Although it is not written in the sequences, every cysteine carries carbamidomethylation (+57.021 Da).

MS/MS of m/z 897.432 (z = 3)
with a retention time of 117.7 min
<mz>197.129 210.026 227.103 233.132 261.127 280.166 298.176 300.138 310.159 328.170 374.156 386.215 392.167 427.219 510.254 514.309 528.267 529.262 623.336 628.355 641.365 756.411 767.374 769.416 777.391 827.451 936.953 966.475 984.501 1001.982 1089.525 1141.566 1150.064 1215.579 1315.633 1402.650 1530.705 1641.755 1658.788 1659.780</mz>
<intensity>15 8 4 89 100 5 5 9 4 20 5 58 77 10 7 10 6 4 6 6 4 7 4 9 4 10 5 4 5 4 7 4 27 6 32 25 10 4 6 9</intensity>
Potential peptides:
- M(ox)IMPSLETLQQSPEMMAQNKPGGR 0.99
Bond coverage: 13 of 23; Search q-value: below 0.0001; Protein match: Uncharacterized protein (LtaPh_3535400, A0A640KU25); Residues: 377-400; Organism: Leishmania tarentolae
Peaks accounted for:
386.215	y4
514.309	y5
628.355	y6
756.411	y7
827.451	y8
1089.525	y10
1315.633	y12
1402.650	y13
1530.705	y14
1658.788	y15
936.953	y17 2+
1150.064	y21 2+
1215.579	y22 2+
261.127	b2
392.167	b3
1641.755	y15-NH3
1141.566	y21-NH3 2+
197.129	b2-CH4SO
328.170	b3-CH4SO
374.156	b3-H2O
233.132	a2
227.103	internal-PE
280.166	internal-PSL-H2O
298.176	internal-PSL
427.219	internal-PSLE
528.267	internal-PSLET
1659.780	y15 isotope

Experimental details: The study covers Leishmania tarentolae and Trypanosoma cruzi cruzi. The proteins underwent trypsin digestion. Spectra from Q Exactive, fragmentation method HCD.